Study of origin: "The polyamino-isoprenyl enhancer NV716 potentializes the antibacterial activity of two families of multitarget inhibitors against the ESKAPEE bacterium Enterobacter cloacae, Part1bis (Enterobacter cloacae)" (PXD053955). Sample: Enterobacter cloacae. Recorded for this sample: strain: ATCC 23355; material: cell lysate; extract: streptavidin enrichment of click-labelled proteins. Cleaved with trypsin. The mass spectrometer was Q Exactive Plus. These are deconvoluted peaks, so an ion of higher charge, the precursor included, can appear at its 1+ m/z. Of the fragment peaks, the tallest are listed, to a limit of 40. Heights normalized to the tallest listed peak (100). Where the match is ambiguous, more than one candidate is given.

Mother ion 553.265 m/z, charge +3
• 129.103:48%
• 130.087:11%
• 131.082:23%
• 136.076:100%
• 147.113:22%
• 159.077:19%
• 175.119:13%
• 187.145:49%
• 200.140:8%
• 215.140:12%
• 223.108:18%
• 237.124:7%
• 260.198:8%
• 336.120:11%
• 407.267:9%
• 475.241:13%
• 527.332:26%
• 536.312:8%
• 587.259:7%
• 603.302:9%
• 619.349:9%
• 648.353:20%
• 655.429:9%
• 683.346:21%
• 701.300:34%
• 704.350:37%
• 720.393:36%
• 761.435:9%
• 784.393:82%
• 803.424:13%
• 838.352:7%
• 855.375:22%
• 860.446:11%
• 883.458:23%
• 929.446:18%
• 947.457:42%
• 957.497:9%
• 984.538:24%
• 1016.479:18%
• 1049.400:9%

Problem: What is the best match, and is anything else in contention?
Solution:
#1 RDWENPGVTQWNR (confidence 0.99)

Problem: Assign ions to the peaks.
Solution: {"704.350": "y5", "701.300": "b5", "855.375": "b7", "175.119": "y1", "475.241": "y3", "803.424": "y6", "860.446": "y7", "957.497": "y8", "603.302": "y4", "838.352": "b7-NH3", "587.259": "b4"}